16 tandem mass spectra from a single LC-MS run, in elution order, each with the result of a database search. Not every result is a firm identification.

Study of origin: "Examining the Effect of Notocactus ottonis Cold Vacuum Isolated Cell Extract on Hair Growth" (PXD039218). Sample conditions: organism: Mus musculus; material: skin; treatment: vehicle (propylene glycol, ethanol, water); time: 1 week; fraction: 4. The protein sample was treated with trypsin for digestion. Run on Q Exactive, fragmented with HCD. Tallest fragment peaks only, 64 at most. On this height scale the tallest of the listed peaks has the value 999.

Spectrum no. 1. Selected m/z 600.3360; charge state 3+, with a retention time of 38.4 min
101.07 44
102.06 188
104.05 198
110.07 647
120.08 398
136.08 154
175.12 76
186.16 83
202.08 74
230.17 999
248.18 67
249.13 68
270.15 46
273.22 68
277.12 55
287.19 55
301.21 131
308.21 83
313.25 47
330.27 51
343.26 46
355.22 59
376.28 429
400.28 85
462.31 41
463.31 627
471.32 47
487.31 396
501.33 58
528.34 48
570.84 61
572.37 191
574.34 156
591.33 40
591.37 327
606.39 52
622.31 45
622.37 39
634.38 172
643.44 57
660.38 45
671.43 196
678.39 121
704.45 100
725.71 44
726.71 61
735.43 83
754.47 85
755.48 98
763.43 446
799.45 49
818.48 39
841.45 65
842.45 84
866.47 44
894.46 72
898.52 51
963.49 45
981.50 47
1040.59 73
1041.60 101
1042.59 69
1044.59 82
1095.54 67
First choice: K[TMT6plex]EFEMSNLQSK[TMT6plex], 98%
Modified residues: a TMT 6/10/11-plex tag on K1 and a TMT 6/10/11-plex tag on K11; Observed mass: 1797.986 Da
Peaks accounted for: 376.28 (y1); 463.31 (y2); 591.37 (y3); 704.45 (y4); 487.31 (b2); 634.38 (b3); 763.43 (b4); 894.46 (b5); 981.50 (b6); 1095.54 (b7); 574.34 (y3-NH3); 287.19 (y3-H2O++); 963.49 (b6-H2O); 330.27 (a1); 606.39 (a3); 735.43 (a4); 866.47 (a5); 202.08 (internal SN); 249.13 (internal EF-CO); 277.12 (internal EF); 101.07 (Q immonium); 102.06 (E immonium); 104.05 (M immonium); 120.08 (F immonium); 230.17 (tag ion)

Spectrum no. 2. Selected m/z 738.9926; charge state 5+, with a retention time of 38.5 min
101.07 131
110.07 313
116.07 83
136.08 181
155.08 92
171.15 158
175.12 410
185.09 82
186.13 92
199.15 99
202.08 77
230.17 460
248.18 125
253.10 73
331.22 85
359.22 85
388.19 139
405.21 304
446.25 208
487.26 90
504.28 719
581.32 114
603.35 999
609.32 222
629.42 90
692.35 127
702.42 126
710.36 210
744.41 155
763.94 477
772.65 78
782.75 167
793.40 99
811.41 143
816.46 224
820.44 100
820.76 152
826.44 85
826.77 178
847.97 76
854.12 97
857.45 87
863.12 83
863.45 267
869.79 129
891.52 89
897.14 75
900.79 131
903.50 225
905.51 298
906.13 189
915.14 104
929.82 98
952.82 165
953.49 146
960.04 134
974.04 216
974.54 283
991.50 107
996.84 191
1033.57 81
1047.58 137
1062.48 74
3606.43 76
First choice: [TMT6plex]-ESYTTSGTLK[TMT6plex]PSVHFHDNQQASNVVVTER with an M+1 precursor, 95%
Modified residues: a TMT 6/10/11-plex tag on the N-terminus and a TMT 6/10/11-plex tag on K10; Observed mass: 3689.927 Da (M+1 peak)
Peaks accounted for: 175.12 (y1); 405.21 (y3); 504.28 (y4); 603.35 (y5); 702.42 (y6); 816.46 (y7); 903.50 (y8); 974.54 (y9); 359.22 (b1); 446.25 (b2); 609.32 (b3); 710.36 (b4); 811.41 (b5); 763.94 (b10++); 905.51 (b13++); 974.04 (b14++); 1047.58 (b15++); 744.41 (b16+++); 782.75 (b17+++); 820.76 (b18+++); 863.45 (b19+++); 906.13 (b20+++); 929.82 (b21+++); 996.84 (b23+++); 388.19 (y3-NH3); 487.26 (y4-NH3); 692.35 (b4-H2O); 793.40 (b5-H2O); 331.22 (a1); 581.32 (a3); 171.15 (internal VV-CO); 185.09 (internal PS); 199.15 (internal VV); 202.08 (internal SN); 253.10 (internal HD); 101.07 (Q immonium); 110.07 (H immonium); 136.08 (Y immonium); 230.17 (tag ion)

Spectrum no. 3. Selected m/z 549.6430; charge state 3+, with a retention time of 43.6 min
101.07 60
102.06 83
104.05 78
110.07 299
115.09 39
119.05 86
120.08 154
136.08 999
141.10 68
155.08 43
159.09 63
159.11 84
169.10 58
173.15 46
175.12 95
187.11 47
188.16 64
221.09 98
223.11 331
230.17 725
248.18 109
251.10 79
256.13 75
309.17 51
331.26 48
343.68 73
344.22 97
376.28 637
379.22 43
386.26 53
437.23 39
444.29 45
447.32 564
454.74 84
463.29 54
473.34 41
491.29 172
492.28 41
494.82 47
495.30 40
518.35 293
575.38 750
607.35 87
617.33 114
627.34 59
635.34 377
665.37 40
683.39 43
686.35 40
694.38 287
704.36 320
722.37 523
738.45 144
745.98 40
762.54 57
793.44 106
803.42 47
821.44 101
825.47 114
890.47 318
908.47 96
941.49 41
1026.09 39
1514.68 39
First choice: [TMT6plex]-GGFGSSVSYGAAK[TMT6plex] with an M+1 precursor, 99%
Modified residues: a TMT 6/10/11-plex tag on the N-terminus and a TMT 6/10/11-plex tag on K13; Observed mass: 1645.907 Da (M+1 peak)
Peaks accounted for: 376.28 (y1); 447.32 (y2); 518.35 (y3); 575.38 (y4); 738.45 (y5); 825.47 (y6); 344.22 (b2); 491.29 (b3); 635.34 (b5); 722.37 (b6); 821.44 (b7); 908.47 (b8); 617.33 (b5-H2O); 704.36 (b6-H2O); 890.47 (b8-H2O); 463.29 (a3); 607.35 (a5); 694.38 (a6); 793.44 (a7); 159.11 (internal SV-CO); 169.10 (internal SV-H2O); 187.11 (internal SV); 221.09 (internal YG); 223.11 (internal SY-CO); 251.10 (internal SY); 120.08 (F immonium); 136.08 (Y immonium); 230.17 (tag ion)

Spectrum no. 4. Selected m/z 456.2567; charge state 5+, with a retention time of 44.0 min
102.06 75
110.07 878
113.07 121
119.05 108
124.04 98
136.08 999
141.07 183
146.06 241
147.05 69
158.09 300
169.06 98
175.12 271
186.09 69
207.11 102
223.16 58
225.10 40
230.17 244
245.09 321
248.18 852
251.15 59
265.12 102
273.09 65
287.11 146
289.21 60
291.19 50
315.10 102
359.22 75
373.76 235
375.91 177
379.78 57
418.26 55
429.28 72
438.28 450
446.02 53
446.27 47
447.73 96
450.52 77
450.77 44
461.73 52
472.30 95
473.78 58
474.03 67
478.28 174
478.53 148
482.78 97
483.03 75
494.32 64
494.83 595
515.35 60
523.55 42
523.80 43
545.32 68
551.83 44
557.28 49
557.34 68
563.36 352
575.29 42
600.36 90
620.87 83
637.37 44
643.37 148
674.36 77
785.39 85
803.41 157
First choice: [TMT6plex]-NAYEESLDHLETLK[TMT6plex]R with an M+1 precursor, 55%
Observed mass: 2276.247 Da (M+1 peak)
Peaks accounted for: 175.12 (y1); 373.76 (y4++); 438.28 (y5++); 494.83 (y6++); 563.36 (y7++); 375.91 (y7+++); 620.87 (y8++); 158.09 (y1-NH3); 515.35 (y2-NH3); 429.28 (y5-H2O++); 223.16 (internal HL-CO); 251.15 (internal HL); 102.06 (E immonium); 110.07 (H immonium); 136.08 (Y immonium); 230.17 (tag ion)

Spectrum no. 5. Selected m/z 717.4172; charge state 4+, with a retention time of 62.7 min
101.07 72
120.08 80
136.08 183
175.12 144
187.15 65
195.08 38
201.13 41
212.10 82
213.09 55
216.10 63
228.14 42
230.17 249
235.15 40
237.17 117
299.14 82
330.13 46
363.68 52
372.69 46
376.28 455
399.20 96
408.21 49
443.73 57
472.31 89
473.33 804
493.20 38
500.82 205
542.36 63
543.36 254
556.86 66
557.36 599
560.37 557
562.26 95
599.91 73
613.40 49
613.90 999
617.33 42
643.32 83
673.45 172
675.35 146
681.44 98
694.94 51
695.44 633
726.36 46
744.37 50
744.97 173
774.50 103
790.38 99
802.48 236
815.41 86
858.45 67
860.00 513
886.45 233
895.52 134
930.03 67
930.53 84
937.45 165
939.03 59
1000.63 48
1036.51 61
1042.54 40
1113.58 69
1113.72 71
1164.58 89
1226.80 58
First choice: [TMT6plex]-VK[TMT6plex]QEGILYVDDASSQTISPK[TMT6plex] with an M+1 precursor, 99%
Modified residues: a TMT 6/10/11-plex tag on the N-terminus, a TMT 6/10/11-plex tag on K2 and a TMT 6/10/11-plex tag on K20; Observed mass: 2865.640 Da (M+1 peak)
Peaks accounted for: 376.28 (y1); 473.33 (y2); 237.17 (y2++); 560.37 (y3); 673.45 (y4); 774.50 (y5); 472.31 (b4++); 1000.63 (b5); 500.82 (b5++); 1113.72 (b6); 557.36 (b6++); 1226.80 (b7); 613.90 (b7++); 695.44 (b8++); 744.97 (b9++); 802.48 (b10++); 860.00 (b11++); 895.52 (b12++); 939.03 (b13++); 542.36 (y3-H2O); 930.03 (b13-H2O++); 201.13 (internal IS); 216.10 (internal SQ); 330.13 (internal VDD); 493.20 (internal YVDD); 101.07 (Q immonium); 136.08 (Y immonium); 230.17 (tag ion); 543.36 (y3-H2O isotope); 930.53 (b13-H2O++ isotope)

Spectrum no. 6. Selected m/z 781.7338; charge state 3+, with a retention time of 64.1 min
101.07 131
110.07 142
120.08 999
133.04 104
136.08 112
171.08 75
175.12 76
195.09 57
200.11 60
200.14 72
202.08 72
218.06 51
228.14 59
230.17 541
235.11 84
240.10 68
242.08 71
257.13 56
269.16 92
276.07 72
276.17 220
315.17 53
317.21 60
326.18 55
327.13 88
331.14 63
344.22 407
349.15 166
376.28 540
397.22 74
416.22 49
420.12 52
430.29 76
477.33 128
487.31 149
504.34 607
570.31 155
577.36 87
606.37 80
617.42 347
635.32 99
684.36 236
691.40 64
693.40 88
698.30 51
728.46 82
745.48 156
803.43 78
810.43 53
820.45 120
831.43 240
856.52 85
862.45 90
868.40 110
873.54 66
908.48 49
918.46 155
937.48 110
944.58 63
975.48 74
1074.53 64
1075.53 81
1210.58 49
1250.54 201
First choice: [TMT6plex]-NPENFSGC[Carbamidomethyl]DFAQQIQK[TMT6plex] with an M+2 precursor, 99%
Modified residues: a TMT 6/10/11-plex tag on the N-terminus, carbamidomethylation on C8 and a TMT 6/10/11-plex tag on K16; Observed mass: 2342.180 Da (M+2 peak)
Peaks accounted for: 376.28 (y1); 504.34 (y2); 617.42 (y3); 745.48 (y4); 873.54 (y5); 944.58 (y6); 344.22 (b1); 570.31 (b3); 684.36 (b4); 831.43 (b5); 918.46 (b6); 975.48 (b7); 1250.54 (b9); 487.31 (y2-NH3); 728.46 (y4-NH3); 856.52 (y5-NH3); 803.43 (a5); 200.11 (internal AQ); 218.06 (internal GC[Carbamidomethyl]); 235.11 (internal FS); 257.13 (internal QQ); 276.07 (internal C[Carbamidomethyl]D); 331.14 (internal NFS-H2O); 349.15 (internal NFS); 420.12 (internal SGC[Carbamidomethyl]D); 101.07 (Q immonium); 120.08 (F immonium); 133.04 (C(cam) immonium); 230.17 (tag ion)

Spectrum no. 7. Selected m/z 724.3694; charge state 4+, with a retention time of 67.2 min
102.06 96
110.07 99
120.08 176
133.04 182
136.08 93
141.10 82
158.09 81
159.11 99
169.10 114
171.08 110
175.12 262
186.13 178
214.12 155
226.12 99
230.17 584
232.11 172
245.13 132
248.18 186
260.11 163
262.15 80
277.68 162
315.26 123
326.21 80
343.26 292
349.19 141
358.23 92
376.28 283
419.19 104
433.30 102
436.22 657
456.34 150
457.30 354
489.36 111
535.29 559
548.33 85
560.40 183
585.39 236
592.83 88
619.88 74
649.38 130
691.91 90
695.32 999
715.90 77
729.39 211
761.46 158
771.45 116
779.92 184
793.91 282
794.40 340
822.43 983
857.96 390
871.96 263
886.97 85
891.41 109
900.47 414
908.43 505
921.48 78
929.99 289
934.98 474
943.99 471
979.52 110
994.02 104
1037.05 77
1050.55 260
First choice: [TMT6plex]-LLEGEEQRLC[Carbamidomethyl]EGVGSVNVC[Carbamidomethyl]VSSSR with an M+1 precursor, 99%
Modified residues: a TMT 6/10/11-plex tag on the N-terminus, carbamidomethylation on C10 and carbamidomethylation on C19; Observed mass: 2893.448 Da (M+1 peak)
Peaks accounted for: 175.12 (y1); 262.15 (y2); 349.19 (y3); 436.22 (y4); 535.29 (y5); 695.32 (y6); 794.40 (y7); 908.43 (y8); 343.26 (b1); 456.34 (b2); 585.39 (b3); 771.45 (b5); 592.83 (b8++); 649.38 (b9++); 729.39 (b10++); 793.91 (b11++); 822.43 (b12++); 871.96 (b13++); 900.47 (b14++); 943.99 (b15++); 1050.55 (b17++); 158.09 (y1-NH3); 245.13 (y2-NH3); 419.19 (y4-NH3); 891.41 (y8-NH3); 934.98 (b15-H2O++); 315.26 (a1); 186.13 (internal VN-CO); 214.12 (internal VN); 232.11 (internal VC[Carbamidomethyl]-CO); 260.11 (internal VC[Carbamidomethyl]); 102.06 (E immonium); 133.04 (C(cam) immonium); 230.17 (tag ion)

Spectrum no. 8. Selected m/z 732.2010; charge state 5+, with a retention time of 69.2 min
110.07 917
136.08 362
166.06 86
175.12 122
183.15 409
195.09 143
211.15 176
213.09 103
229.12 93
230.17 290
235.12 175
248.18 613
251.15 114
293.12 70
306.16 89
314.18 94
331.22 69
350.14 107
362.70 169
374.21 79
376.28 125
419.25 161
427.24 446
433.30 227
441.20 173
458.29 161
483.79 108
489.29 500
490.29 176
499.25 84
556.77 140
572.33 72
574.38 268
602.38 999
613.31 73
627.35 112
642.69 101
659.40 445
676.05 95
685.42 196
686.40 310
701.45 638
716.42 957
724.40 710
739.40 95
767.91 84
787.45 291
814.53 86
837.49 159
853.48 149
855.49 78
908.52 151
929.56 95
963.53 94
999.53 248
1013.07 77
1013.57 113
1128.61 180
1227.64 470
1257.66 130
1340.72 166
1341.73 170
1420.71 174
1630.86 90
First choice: [TMT6plex]-TTGIVETHFTFK[TMT6plex]ELYFK[TMT6plex]M[Oxidation]FDVGGQ[Deamidated]R with an M+1 precursor, 35% or [TMT6plex]-TTGIVETHFTFK[TMT6plex]ELYFK[TMT6plex]M[Oxidation]FDVGGQR with an M+2 precursor, 15%
The extra dalton could be deamidation or an isotope peak.
Observed mass: 3655.969 Da (M+1 peak)
Peaks accounted for for the leading candidate: 175.12 (y1); 331.22 (b1); 489.29 (b3); 602.38 (b4); 701.45 (b5); 574.38 (a4); 110.07 (H immonium); 136.08 (Y immonium); 230.17 (tag ion)

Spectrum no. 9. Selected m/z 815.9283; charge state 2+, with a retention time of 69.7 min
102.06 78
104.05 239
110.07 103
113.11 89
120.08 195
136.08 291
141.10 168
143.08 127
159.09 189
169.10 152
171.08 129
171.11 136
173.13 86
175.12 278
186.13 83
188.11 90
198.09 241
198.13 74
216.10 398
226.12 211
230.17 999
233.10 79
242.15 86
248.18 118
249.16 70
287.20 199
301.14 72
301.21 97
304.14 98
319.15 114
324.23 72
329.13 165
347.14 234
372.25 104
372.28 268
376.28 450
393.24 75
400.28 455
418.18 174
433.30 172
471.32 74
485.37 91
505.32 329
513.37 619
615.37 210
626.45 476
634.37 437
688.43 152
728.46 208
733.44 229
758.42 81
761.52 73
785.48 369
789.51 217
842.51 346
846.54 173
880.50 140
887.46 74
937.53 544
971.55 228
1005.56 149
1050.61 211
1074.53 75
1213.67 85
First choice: NTMAYIGFVEEK[TMT6plex], 99%
Modified residues: a TMT 6/10/11-plex tag on K12; Observed mass: 1629.842 Da
Peaks accounted for: 376.28 (y1); 505.32 (y2); 634.37 (y3); 733.44 (y4); 880.50 (y5); 937.53 (y6); 1050.61 (y7); 1213.67 (y8); 216.10 (b2); 347.14 (b3); 418.18 (b4); 198.09 (b2-H2O); 329.13 (b3-H2O); 188.11 (a2); 319.15 (a3); 304.14 (internal TMA); 102.06 (E immonium); 104.05 (M immonium); 120.08 (F immonium); 136.08 (Y immonium); 230.17 (tag ion)

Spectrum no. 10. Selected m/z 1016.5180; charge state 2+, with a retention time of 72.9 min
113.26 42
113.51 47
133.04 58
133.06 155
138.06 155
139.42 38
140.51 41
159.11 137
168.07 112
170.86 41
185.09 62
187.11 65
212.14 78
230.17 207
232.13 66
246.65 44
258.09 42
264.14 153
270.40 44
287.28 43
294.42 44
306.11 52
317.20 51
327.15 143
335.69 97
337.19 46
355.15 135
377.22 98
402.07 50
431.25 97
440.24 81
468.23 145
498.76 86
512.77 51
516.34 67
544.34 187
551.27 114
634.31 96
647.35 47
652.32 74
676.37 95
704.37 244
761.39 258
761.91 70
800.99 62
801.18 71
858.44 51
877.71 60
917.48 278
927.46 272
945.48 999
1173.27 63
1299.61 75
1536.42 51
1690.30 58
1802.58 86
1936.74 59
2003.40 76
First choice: [TMT6plex]-SGGIC[Carbamidomethyl]GPSPPC[Carbamidomethyl]ITTVSVN, 99%
Modified residues: a TMT 6/10/11-plex tag on the N-terminus, carbamidomethylation on C5 and carbamidomethylation on C11; Observed mass: 2031.021 Da
Peaks accounted for: 133.06 (y1); 232.13 (y2); 317.20 (b1); 431.25 (b3); 544.34 (b4); 704.37 (b5); 761.39 (b6); 858.44 (b7); 945.48 (b8); 1299.61 (b11); 927.46 (b8-H2O); 516.34 (a4); 676.37 (a5); 917.48 (a8); 355.15 (internal PPC[Carbamidomethyl]); 468.23 (internal PPC[Carbamidomethyl]I); 652.32 (internal PSPPC[Carbamidomethyl]I); 133.04 (C(cam) immonium); 230.17 (tag ion)

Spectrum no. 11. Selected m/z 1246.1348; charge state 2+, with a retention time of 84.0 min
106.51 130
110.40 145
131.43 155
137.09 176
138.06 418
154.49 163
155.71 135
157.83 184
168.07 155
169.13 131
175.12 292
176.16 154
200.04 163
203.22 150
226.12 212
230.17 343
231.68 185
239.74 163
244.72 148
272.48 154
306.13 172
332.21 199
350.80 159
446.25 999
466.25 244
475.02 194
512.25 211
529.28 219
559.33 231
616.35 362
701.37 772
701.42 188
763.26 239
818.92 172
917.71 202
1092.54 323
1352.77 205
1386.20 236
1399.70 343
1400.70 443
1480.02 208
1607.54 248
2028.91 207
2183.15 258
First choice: [TMT6plex]-TDLGPTYN[Deamidated]GWQVLDATPQER, 85%
Modified residues: a TMT 6/10/11-plex tag on the N-terminus and deamidation on N8; Observed mass: 2490.255 Da
Peaks accounted for: 175.12 (y1); 529.28 (y4); 701.37 (y6); 1399.70 (y12); 446.25 (b2); 559.33 (b3); 616.35 (b4); 1092.54 (b8); 512.25 (y4-NH3); 230.17 (tag ion); 1400.70 (y12 isotope)

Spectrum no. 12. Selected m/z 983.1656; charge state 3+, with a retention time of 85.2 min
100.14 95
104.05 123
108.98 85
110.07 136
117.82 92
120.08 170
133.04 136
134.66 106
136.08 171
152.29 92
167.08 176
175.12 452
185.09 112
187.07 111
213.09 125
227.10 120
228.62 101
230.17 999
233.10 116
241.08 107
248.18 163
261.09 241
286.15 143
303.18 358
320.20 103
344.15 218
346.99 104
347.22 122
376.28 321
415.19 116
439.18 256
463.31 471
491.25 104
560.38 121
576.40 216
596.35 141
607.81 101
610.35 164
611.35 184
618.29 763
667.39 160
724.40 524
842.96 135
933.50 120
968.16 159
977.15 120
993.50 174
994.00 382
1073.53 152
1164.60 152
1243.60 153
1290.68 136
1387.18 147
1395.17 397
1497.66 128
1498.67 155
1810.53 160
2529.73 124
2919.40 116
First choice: [TMT6plex]-TC[Carbamidomethyl]LEK[TMT6plex]EIDTYC[Carbamidomethyl]NLLDGEEQR with an M+3 precursor, 90%
Modified residues: a TMT 6/10/11-plex tag on the N-terminus, carbamidomethylation on C2, a TMT 6/10/11-plex tag on K5 and carbamidomethylation on C11; Observed mass: 2946.475 Da (M+3 peak)
Peaks accounted for: 175.12 (y1); 303.18 (y2); 618.29 (y5); 1073.53 (y9); 1497.66 (y12); 491.25 (b2); 610.35 (b6++); 724.40 (b8++); 993.50 (b12++); 286.15 (y2-NH3); 415.19 (y7-NH3++); 133.04 (C(cam) immonium); 136.08 (Y immonium); 230.17 (tag ion); 994.00 (b12++ isotope); 1498.67 (y12 isotope)

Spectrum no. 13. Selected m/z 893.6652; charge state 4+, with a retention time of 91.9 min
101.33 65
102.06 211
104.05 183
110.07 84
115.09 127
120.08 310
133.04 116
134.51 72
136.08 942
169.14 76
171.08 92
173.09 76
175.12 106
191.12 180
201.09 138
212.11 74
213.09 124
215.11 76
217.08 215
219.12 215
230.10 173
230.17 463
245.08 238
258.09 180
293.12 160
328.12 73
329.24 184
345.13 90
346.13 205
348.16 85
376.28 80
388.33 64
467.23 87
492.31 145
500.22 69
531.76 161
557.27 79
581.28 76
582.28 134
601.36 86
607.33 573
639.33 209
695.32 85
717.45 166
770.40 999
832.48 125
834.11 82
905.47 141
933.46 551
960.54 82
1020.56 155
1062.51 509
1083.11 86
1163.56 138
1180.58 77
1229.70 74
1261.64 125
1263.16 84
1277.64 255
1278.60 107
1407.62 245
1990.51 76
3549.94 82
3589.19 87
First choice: [TMT6plex]-VYDYYETDEMAFAEYSSPC[Carbamidomethyl]STDK[TMT6plex]QNV with an M+1 precursor, 99%
Modified residues: a TMT 6/10/11-plex tag on the N-terminus, carbamidomethylation on C19 and a TMT 6/10/11-plex tag on K23; Observed mass: 3570.632 Da (M+1 peak)
Peaks accounted for: 717.45 (y4); 832.48 (y5); 1020.56 (y7); 1180.58 (y8); 1277.64 (y9); 639.33 (y9++); 329.24 (b1); 492.31 (b2); 607.33 (b3); 770.40 (b4); 933.46 (b5); 1062.51 (b6); 1163.56 (b7); 1407.62 (b9); 215.11 (y2-NH3); 582.28 (y8-NH3++); 905.47 (a5); 173.09 (internal AE-CO); 191.12 (internal AF-CO); 201.09 (internal AE); 217.08 (internal TD); 219.12 (internal AF); 230.10 (internal PC[Carbamidomethyl]-CO); 245.08 (internal DE); 258.09 (internal PC[Carbamidomethyl]); 293.12 (internal YE); 328.12 (internal ETD-H2O); 345.13 (internal SPC[Carbamidomethyl]); 346.13 (internal ETD); 348.16 (internal FAE); 601.36 (internal DK[TMT6plex]Q); 102.06 (E immonium); 104.05 (M immonium); 120.08 (F immonium); 133.04 (C(cam) immonium); 136.08 (Y immonium); 230.17 (tag ion)

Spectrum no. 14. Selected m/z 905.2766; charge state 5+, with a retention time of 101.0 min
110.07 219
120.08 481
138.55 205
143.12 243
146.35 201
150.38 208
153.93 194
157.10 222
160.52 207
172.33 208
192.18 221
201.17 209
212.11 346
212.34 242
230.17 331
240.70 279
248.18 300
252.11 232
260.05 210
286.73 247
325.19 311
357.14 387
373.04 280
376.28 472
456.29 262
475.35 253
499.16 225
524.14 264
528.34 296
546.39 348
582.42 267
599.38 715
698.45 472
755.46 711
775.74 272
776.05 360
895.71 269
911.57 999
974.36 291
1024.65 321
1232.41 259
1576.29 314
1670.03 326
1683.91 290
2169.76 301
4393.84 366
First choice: [TMT6plex]-GLQAVGVGIFPNLGLVNHDC[Carbamidomethyl]WPNC[Carbamidomethyl]TVIFNN[Deamidated]GNHEAVK[TMT6plex] with an M+2 precursor, 30% or [TMT6plex]-GLQAVGVGIFPNLGLVN[Deamidated]HDC[Carbamidomethyl]WPNC[Carbamidomethyl]TVIFNNGNHEAVK[TMT6plex] with an M+2 precursor, 15% or [TMT6plex]-GLQAVGVGIFPN[Deamidated]LGLVNHDC[Carbamidomethyl]WPNC[Carbamidomethyl]TVIFNNGNHEAVK[TMT6plex] with an M+2 precursor, 15% or [TMT6plex]-GLQAVGVGIFPNLGLVNHDC[Carbamidomethyl]WPN[Deamidated]C[Carbamidomethyl]TVIFNNGNHEAVK[TMT6plex] with an M+2 precursor, 10%
Observed mass: 4521.347 Da (M+2 peak)
Peaks accounted for for the leading candidate: 376.28 (y1); 475.35 (y2); 546.39 (y3); 528.34 (b3); 599.38 (b4); 698.45 (b5); 755.46 (b6); 911.57 (b8); 1024.65 (b9); 325.19 (internal PNL); 110.07 (H immonium); 120.08 (F immonium); 230.17 (tag ion)

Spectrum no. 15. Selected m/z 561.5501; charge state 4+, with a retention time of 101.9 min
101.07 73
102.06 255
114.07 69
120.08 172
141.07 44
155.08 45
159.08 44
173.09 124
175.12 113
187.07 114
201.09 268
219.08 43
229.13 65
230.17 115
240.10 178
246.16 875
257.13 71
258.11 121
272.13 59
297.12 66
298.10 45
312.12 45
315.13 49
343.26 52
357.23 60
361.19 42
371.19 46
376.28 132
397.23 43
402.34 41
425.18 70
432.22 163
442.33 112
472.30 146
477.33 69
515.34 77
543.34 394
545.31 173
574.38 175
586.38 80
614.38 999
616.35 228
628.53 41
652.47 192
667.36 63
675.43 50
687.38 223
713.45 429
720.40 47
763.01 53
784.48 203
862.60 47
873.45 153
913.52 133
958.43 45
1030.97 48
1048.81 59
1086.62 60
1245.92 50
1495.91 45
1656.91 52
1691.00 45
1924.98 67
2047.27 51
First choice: [TMT6plex]-LEAAVAEAEQQGEAALADAR with an M+1 precursor, 99%
Modified residues: a TMT 6/10/11-plex tag on the N-terminus; Observed mass: 2242.171 Da (M+1 peak)
Peaks accounted for: 175.12 (y1); 246.16 (y2); 361.19 (y3); 432.22 (y4); 545.31 (y5); 616.35 (y6); 687.38 (y7); 873.45 (y9); 343.26 (b1); 472.30 (b2); 543.34 (b3); 614.38 (b4); 713.45 (b5); 784.48 (b6); 913.52 (b7); 229.13 (y2-NH3); 515.34 (a3); 586.38 (a4); 159.08 (internal GE-CO); 173.09 (internal EA-CO); 187.07 (internal GE); 201.09 (internal EA); 240.10 (internal EQ-H2O); 257.13 (internal QQ); 258.11 (internal EQ); 272.13 (internal EAA); 297.12 (internal QGE-H2O); 315.13 (internal QGE); 371.19 (internal EAAV); 101.07 (Q immonium); 102.06 (E immonium); 230.17 (tag ion)

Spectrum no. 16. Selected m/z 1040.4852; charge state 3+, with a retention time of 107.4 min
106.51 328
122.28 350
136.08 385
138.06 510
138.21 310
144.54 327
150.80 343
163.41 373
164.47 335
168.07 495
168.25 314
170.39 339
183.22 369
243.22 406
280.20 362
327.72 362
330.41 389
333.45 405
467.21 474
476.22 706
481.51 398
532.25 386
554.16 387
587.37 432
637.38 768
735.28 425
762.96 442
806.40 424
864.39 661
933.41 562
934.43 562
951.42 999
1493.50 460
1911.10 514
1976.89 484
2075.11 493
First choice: [TMT6plex]-C[Carbamidomethyl]C[Carbamidomethyl]SINSPPLYC[Carbamidomethyl]SSQIDAEMIDTLQS with an M+1 precursor, 60%
Observed mass: 3118.434 Da (M+1 peak)
Peaks accounted for: 864.39 (b5); 951.42 (b6); 933.41 (b6-H2O); 136.08 (Y immonium)